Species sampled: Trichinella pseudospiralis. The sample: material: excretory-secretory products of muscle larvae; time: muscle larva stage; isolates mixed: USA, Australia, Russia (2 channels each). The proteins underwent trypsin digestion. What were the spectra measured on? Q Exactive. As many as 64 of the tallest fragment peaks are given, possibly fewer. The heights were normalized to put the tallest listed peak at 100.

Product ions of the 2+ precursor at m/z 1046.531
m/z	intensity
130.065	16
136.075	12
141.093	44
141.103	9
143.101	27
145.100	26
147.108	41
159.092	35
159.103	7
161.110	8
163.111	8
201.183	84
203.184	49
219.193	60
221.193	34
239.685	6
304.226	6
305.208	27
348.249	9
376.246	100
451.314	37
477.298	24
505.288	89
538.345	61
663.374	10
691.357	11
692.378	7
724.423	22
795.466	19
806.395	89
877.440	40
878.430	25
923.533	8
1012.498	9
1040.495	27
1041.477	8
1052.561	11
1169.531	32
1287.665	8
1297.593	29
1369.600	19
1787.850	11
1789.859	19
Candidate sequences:
1. (itraq8)-AEWDAYEQAWSK(itraq8), probability 99%
Intensity explained: 55% | Bonds covered: 11 of 11 | Residues whose order the peaks leave open: none
Matched peaks: immonium Y 136.075, immonium W 159.092, a(1) 348.249, b(1) 376.246, y(1) 451.314, a(2) 477.298, b(2) 505.288, y(2) 538.345, a(3) 663.374, b(3) 691.357, y(3) 724.423, y(4) 795.466, b(4) 806.395, b(5) 877.440, y(5) 923.533, a(6) 1012.498, b(6) 1040.495, y(6) 1052.561, b(7) 1169.531, b(8) 1297.593